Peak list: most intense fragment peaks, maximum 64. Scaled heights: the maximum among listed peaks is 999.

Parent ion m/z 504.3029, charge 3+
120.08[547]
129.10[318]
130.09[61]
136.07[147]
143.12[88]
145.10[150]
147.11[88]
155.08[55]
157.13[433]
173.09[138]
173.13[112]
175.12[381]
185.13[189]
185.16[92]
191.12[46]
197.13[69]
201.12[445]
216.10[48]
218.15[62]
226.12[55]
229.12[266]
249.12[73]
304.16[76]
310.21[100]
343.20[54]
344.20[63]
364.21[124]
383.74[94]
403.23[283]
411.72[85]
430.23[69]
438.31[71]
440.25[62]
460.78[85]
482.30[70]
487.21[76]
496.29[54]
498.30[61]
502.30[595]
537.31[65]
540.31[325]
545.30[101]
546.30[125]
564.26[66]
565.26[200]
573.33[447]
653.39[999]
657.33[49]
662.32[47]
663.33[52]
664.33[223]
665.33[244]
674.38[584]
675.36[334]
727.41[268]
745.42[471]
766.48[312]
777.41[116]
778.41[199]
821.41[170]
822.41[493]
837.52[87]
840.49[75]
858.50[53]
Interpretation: SGAKPVLIATAVVER
Confidence: high, 99%
Formula: C67H119N19O20
Calculated monoisotopic mass: 1509.8879 Da
Mass error: -0.7 ppm
Bond coverage: 11 of 14
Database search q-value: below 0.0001
From protein: ATP-dependent RNA helicase glh-3 (glh-3, O01836)
Neutral mass: 1509.887 Da
Order not fixed by the main ion series: S1-A3, P5-V6
Ion assignments: AT-CO internal = 145.10; AT-H2O internal = 155.08; IA-CO internal = 157.13; AT internal = 173.09; y1 = 175.12; IA internal = 185.13; PV internal = 197.13; VE-CO internal = 201.12; b3 = 216.10; VE internal = 229.12; y2 = 304.16; PVL internal = 310.21; b4 = 344.20; y7-H2O++ = 364.21; b8++ = 383.74; y3 = 403.23; KPVL internal = 438.31; b10-H2O++ = 460.78; b11-H2O++ = 496.29; precursor-H2O+++ = 498.30; y4 = 502.30; b6 = 540.31; y5 = 573.33; b7 = 653.39; y6 = 674.38; y7-H2O = 727.41; y7 = 745.42; b8 = 766.48; b9 = 837.52; y8-H2O = 840.49; y8 = 858.50

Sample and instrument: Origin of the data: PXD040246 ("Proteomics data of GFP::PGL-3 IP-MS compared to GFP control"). Species of origin: Caenorhabditis elegans. Experimental condition: material: embryos; treatment: heat stress (26 °C); extract: GFP-Trap immunoprecipitation. Cleavage enzyme: trypsin. Fragmentation was carried out by HCD, with Orbitrap Exploris 480 as the instrument.